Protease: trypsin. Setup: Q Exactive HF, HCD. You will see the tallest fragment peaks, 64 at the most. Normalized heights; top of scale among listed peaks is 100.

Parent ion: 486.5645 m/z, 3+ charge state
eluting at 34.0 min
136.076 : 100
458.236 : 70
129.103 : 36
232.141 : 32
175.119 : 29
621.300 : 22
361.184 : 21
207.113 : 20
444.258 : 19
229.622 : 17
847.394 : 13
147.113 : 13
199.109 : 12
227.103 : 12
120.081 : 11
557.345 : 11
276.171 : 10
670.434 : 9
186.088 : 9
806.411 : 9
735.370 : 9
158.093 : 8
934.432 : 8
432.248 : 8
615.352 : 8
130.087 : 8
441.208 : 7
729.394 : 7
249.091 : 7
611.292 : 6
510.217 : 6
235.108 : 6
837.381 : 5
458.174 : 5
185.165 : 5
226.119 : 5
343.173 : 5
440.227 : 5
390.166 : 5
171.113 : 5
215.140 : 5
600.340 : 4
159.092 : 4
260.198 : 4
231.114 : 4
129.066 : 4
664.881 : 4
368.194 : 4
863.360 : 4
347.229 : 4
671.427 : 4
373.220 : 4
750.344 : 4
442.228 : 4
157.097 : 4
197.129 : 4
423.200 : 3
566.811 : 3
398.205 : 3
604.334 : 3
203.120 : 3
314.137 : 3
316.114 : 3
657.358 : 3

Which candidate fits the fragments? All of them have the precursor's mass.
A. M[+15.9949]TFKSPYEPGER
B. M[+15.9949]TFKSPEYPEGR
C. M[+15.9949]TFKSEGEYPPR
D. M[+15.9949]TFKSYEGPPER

Best fit: B
Matches (b and y ions) = 9 for A, 12 for B, 5 for C and 5 for D.

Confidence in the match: 99%
Annotated peaks: imm F at 120.081, imm Y at 136.076, y(1)-NH3 at 158.093, y(1) at 175.119, internal PE-CO at 199.109, internal PE at 227.103, y(4)++ at 229.622, y(2) at 232.141, b(2) at 249.091, internal FK at 276.171, internal SPE at 314.137, y(3)-H2O at 343.173, y(3) at 361.184, internal PEY at 390.166, y(4)-H2O at 440.227, y(4)-NH3 at 441.208, internal KSPE at 442.228, y(4) at 458.236, b(5) at 611.292, y(5) at 621.300, y(6) at 750.344, b(7) at 837.381, y(7) at 847.394, y(8) at 934.432